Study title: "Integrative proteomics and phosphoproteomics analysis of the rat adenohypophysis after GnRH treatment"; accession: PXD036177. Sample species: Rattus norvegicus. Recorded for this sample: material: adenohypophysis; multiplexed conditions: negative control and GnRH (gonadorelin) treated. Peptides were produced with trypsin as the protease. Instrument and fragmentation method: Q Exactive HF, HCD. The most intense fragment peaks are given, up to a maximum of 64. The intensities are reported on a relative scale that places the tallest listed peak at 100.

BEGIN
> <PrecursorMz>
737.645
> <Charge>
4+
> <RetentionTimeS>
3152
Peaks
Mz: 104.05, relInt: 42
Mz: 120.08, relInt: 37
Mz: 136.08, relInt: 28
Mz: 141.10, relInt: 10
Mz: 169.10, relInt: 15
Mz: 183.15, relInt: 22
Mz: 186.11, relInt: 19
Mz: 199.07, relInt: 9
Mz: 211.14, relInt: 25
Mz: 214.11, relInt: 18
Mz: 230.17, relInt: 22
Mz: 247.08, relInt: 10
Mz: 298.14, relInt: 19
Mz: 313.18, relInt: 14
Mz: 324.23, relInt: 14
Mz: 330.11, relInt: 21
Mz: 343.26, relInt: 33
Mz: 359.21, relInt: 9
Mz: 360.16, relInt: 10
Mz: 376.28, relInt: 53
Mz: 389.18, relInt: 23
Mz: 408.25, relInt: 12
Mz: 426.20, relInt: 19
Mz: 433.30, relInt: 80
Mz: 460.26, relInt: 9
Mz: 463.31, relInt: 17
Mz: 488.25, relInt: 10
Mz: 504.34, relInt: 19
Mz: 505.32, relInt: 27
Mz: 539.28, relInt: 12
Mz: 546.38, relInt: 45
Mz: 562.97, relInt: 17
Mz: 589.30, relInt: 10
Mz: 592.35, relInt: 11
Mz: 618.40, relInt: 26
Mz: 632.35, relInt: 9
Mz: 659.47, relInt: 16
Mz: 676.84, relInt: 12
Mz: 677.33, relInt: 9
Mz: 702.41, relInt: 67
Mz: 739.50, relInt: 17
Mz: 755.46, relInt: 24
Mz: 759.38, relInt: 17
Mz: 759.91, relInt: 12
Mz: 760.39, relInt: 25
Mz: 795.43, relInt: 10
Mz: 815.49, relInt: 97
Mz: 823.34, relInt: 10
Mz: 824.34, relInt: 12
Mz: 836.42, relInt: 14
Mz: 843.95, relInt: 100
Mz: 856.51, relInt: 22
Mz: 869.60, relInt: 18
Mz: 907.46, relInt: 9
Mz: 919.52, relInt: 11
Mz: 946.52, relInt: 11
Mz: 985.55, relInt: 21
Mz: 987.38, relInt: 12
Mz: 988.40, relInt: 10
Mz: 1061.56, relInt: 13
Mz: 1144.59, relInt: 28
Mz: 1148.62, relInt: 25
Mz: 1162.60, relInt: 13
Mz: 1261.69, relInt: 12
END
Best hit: (tmt)-IPFDLMDTVPAEQLYETHLEK(tmt)
Confidence: 99%
Mods: a TMT 6/10/11-plex tag on the N-terminus and a TMT 6/10/11-plex tag on K21 | Monoisotopic mass: 2946.5454 Da | Matched intensity: 57% | Bond coverage: 15 of 20 | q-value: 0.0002 | Stretches of unproven order: P2-D4, P10-A11, E12-L14
Labelled peaks: 104.05 is immonium M; 120.08 is immonium F; 136.08 is immonium Y; 141.10 is int. PA-CO; 169.10 is int. PA; 230.17 is whole tag; 247.08 is int. MD; 298.14 is int. PAE; 343.26 is b1; 360.16 is int. PFD; 376.28 is y1; 426.20 is int. PAEQ; 505.32 is y2; 539.28 is int. PAEQL; 562.97 is y12(3+); 618.40 is y3; 702.41 is b4; 755.46 is y4; 759.91 is y10(2+); 815.49 is b5; 843.95 is y12(2+); 856.51 is y5; 946.52 is b6; 985.55 is y6; 1061.56 is b7; 1144.59 is b8-H2O; 1148.62 is y7; 1162.60 is b8